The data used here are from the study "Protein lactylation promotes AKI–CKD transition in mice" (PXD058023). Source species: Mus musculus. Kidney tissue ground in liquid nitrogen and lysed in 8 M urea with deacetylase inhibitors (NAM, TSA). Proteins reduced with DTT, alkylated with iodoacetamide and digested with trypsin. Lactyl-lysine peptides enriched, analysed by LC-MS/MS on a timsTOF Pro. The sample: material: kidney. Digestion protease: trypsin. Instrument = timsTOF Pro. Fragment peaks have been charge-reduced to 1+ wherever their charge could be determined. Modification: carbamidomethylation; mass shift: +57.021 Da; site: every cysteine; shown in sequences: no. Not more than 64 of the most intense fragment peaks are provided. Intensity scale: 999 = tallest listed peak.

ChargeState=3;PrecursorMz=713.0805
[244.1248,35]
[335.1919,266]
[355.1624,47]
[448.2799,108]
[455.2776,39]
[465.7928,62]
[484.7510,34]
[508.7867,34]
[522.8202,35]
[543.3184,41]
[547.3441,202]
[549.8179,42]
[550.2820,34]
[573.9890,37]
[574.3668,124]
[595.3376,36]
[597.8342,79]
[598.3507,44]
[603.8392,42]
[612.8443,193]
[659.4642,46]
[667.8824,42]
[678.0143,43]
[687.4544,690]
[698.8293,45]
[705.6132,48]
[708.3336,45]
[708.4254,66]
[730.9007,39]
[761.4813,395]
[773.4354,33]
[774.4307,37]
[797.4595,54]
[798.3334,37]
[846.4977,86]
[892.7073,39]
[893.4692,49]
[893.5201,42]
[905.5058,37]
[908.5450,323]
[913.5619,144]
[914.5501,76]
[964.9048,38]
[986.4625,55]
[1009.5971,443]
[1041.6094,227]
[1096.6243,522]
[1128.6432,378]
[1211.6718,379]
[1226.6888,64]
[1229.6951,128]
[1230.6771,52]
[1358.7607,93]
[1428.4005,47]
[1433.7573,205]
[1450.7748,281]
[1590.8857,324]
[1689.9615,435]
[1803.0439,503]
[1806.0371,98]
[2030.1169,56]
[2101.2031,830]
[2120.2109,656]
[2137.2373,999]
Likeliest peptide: LLHPIIPEQSTFK(hib)VLSTK
Confidence: strong, 90%
Close rivals: n/a
Mods: hydroxyisobutyrylation on K13 | Calculated mass: 2136.2194 Da | Error: +0.1 ppm | Cleavages seen: 10 of 17 | Source protein: Protein SGT1 homolog (Sugt1, Q9CX34) | Species: Mus musculus | Measured neutral mass: 2136.220 Da | Order not shown by the fragments: L1-I5, P7-E8, S16-K18
Fragment annotation:
[244.1248,35] <?>
[335.1919,266] <y3>
[355.1624,47] <int. PEQ>
[448.2799,108] <y4>
[455.2776,39] <?>
[465.7928,62] <?>
[484.7510,34] <?>
[508.7867,34] <?>
[522.8202,35] <?>
[543.3184,41] <?>
[547.3441,202] <y5>
[549.8179,42] <?>
[550.2820,34] <?>
[573.9890,37] <?>
[574.3668,124] <b5>
[595.3376,36] <?>
[597.8342,79] <?>
[598.3507,44] <?>
[603.8392,42] <y10-18^2>
[612.8443,193] <y10^2>
[659.4642,46] <a6>
[667.8824,42] <?>
[678.0143,43] <?>
[687.4544,690] <b6>
[698.8293,45] <?>
[705.6132,48] <?>
[708.3336,45] <?>
[708.4254,66] <?>
[730.9007,39] <?>
[761.4813,395] <y6>
[773.4354,33] <y13-18^2>
[774.4307,37] <?>
[797.4595,54] <?>
[798.3334,37] <?>
[846.4977,86] <?>
[892.7073,39] <?>
[893.4692,49] <?>
[893.5201,42] <b15-17^2>
[905.5058,37] <?>
[908.5450,323] <y7>
[913.5619,144] <b8>
[914.5501,76] <?>
[964.9048,38] <?>
[986.4625,55] <?>
[1009.5971,443] <y8>
[1041.6094,227] <b9>
[1096.6243,522] <y9>
[1128.6432,378] <b10>
[1211.6718,379] <b11-18>
[1226.6888,64] <?>
[1229.6951,128] <b11>
[1230.6771,52] <?>
[1358.7607,93] <b12-18>
[1428.4005,47] <?>
[1433.7573,205] <y12-17>
[1450.7748,281] <y12>
[1590.8857,324] <b13>
[1689.9615,435] <b14>
[1803.0439,503] <b15>
[1806.0371,98] <?>
[2030.1169,56] <?>
[2101.2031,830] <?>
[2120.2109,656] <?>
[2137.2373,999] <prec>